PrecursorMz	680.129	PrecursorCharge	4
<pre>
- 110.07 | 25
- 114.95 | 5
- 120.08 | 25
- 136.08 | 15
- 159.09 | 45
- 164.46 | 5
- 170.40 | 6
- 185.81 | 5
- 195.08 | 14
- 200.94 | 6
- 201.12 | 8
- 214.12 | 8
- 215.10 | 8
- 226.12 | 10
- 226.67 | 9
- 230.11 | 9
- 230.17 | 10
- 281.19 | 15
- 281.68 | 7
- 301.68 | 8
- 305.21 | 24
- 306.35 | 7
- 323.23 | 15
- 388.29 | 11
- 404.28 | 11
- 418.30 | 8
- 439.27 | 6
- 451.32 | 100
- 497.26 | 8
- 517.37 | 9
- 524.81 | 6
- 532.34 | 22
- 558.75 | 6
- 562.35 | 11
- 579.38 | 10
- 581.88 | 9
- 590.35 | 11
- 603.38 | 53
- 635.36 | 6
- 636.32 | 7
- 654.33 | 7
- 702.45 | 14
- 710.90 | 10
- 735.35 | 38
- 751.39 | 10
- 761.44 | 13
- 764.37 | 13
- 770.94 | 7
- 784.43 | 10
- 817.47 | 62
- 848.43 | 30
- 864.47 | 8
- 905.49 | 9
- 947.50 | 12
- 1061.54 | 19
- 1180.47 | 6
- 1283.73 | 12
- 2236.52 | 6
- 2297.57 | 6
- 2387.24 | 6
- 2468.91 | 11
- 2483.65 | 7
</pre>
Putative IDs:
#1 (tmtpro)-GLGAVDPQLQHFIEVETQK(tmtpro): 99%
Modified residues: a TMTpro tag on the N-terminus and a TMTpro tag on K19
Elemental formula: C110[13C]14H199N27[15N]4O36
Matched intensity: 48%
Species: Homo sapiens
Peptide ends: one end was not made by the enzyme
Peak annotations:
y1: 451.32
b6: 817.47
b4: 603.38
immonium H: 110.07
immonium F: 120.08
tag ion: 305.21
b3: 532.34
b5: 702.45
b10: 1283.73
y2-NH3: 562.35
b12++: 784.43
b11++: 710.90
int(PQLQHF): 751.39
int(PQ): 226.12
y2: 579.38
b14++: 905.49
int(TQ): 230.11
int(VD): 215.10
y2-NH3++: 281.68

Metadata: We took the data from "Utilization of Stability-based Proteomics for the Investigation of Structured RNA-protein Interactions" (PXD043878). Sample origin: Homo sapiens. Proteolysis: trypsin. Instrument: Orbitrap Exploris 480, HCD.